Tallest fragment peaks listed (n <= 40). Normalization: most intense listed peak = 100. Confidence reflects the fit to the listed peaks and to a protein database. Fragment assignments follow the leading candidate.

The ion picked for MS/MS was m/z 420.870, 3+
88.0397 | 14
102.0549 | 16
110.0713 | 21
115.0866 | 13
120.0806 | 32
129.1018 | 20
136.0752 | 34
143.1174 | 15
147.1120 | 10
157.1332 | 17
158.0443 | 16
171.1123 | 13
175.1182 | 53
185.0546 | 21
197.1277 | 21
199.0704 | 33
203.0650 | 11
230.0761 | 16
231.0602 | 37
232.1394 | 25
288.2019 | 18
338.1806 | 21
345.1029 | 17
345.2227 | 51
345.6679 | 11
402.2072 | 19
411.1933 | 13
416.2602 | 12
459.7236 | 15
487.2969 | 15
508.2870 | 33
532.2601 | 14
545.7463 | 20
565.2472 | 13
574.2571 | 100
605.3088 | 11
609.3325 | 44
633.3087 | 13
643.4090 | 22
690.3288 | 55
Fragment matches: y10²⁺ at 574.2571; y5 at 690.3288; y1 at 175.1182; int(DD) at 231.0602; imm. Y at 136.0752; imm. H at 110.0713; y2 at 338.1806; y9²⁺ at 545.7463; y6²⁺ at 402.2072; int(GGDD) at 345.1029; int(GGD) at 230.0761; a2 at 143.1174; y7²⁺ at 459.7236; y3 at 532.2601; imm. D at 88.0397; b2 at 171.1123; y4 at 633.3087; y10-H2O²⁺ at 565.2472; int(DD-CO) at 203.0650; y5²⁺ at 345.6679
Peptide call: IGGDDLGTH[Carbamidomethyl]YR
Reliability: high
Other candidates: none
PTMs: carbamidomethylation on H9
Formula: C53H81N17O19
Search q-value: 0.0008
Residues whose order the peaks leave open: G3-D4

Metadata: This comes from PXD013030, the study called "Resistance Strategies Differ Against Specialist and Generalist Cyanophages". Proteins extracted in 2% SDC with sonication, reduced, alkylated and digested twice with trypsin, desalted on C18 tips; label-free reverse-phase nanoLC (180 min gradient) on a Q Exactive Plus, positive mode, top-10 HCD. Protease for the digest: trypsin. Fragment ions were generated by HCD.